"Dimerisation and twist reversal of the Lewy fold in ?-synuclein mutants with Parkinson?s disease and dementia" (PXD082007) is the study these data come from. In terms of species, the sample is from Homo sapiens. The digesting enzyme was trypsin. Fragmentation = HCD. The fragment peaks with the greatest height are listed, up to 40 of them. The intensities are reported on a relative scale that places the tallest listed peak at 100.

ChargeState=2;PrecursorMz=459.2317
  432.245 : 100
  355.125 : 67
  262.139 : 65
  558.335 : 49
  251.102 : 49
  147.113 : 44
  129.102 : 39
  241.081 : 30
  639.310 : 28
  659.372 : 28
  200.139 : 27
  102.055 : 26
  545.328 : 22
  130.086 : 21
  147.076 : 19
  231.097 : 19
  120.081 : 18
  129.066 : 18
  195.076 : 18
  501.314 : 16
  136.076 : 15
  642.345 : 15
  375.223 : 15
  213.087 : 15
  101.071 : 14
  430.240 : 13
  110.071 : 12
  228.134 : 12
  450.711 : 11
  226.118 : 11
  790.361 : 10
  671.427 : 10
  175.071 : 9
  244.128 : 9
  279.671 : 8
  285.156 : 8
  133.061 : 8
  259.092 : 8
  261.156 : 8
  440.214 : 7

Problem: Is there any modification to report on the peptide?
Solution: None.

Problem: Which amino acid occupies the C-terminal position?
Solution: Lysine, i.e. K.

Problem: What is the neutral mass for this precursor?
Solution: 916.449 Da, found by subtracting 1.00728 from the m/z and multiplying the difference by 2.

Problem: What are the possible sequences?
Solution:
- EENLGIDK [0.99]

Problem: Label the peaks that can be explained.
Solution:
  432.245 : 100 y4
  355.125 : 67 b3-H2O
  262.139 : 65 y2
  558.335 : 49 ?
  251.102 : 49 ?
  147.113 : 44 y1
  129.102 : 39 y1-H2O
  241.081 : 30 b2-H2O
  639.310 : 28 ?
  659.372 : 28 y6
  200.139 : 27 int(NL-CO)
  102.055 : 26 a1
  545.328 : 22 y5
  130.086 : 21 y1-NH3
  147.076 : 19 ?
  231.097 : 19 a2
  120.081 : 18 ?
  129.066 : 18 ?
  195.076 : 18 ?
  501.314 : 16 ?
  136.076 : 15 ?
  642.345 : 15 y6-NH3
  375.223 : 15 y3
  213.087 : 15 ?
  101.071 : 14 ?
  430.240 : 13 ?
  110.071 : 12 ?
  228.134 : 12 int(NL)
  450.711 : 11 ?
  226.118 : 11 ?
  790.361 : 10 ?
  671.427 : 10 ?
  175.071 : 9 ?
  244.128 : 9 y2-H2O
  279.671 : 8 ?
  285.156 : 8 int(NLG)
  133.061 : 8 ?
  259.092 : 8 b2
  261.156 : 8 ?
  440.214 : 7 ?

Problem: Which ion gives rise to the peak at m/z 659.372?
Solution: Peak at m/z 659.372, assigned y6: the last 6 residues (NLGIDK), charge 1+.